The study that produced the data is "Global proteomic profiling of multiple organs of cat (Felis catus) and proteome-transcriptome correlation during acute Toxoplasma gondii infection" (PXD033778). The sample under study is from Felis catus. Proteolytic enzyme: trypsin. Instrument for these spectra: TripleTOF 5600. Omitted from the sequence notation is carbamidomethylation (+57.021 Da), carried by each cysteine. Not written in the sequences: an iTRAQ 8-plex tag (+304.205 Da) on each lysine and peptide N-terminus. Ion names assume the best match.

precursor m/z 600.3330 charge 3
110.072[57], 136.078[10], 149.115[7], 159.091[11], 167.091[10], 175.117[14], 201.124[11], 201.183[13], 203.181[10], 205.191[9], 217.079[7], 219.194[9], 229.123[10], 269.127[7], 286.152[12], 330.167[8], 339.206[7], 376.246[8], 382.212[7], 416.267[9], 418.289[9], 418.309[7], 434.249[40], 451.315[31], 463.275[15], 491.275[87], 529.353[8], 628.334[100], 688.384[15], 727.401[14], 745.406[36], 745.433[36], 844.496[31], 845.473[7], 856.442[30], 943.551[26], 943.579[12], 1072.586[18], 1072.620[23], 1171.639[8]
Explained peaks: 628.334 b3 | 491.275 b2 | 110.072 imm. H | 434.249 b1 | 745.433 y6 | 844.496 y7 | 856.442 b5 | 943.551 y8 | 1072.586 y9 | 463.275 a2 | 727.401 b4 | 175.117 y1 | 286.152 y2-NH3 | 416.267 y3 | 529.353 y4 | 330.167 internal-SEL | 217.079 internal-SE
Interpretation: EGHVEVVSELLQR
Confidence: 0.99
Other possibilities: none in contention
Monoisotopic mass: 1797.9892 Da | Precursor mass error: -6.7 ppm | Backbone bonds with an ion: 10 of 12 | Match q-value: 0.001 | Neutral mass: 1797.977 Da